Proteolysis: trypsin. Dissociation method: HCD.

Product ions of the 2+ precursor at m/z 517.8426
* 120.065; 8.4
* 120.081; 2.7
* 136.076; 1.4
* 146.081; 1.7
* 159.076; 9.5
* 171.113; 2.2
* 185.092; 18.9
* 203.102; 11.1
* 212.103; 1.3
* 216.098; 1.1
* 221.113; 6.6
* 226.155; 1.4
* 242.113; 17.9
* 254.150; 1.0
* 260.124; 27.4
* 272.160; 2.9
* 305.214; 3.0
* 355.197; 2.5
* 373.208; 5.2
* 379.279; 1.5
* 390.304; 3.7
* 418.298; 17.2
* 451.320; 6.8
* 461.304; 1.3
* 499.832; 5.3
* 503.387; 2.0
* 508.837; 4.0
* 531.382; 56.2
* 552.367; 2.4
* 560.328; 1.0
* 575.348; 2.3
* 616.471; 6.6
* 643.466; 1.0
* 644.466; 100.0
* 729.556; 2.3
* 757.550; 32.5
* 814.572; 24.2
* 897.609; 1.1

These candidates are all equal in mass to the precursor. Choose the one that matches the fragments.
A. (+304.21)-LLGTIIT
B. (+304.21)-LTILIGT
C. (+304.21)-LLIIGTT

C

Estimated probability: 0.99
Interpreted peaks: 120.07 y1; 221.11 y2; 418.30 b1; 531.38 b2; 644.47 b3; 757.55 b4; 814.57 b5; 203.10 y2-18; 260.12 y3-18; 373.21 y4-18; 897.61 b6-18; 390.30 a1; 503.39 a2; 616.47 a3; 729.56 a4; 508.84 parent-18(2+); 159.08 internal-GT; 171.11 internal-IG; 254.15 internal-IGT-18; 272.16 internal-IGT; 305.21 whole tag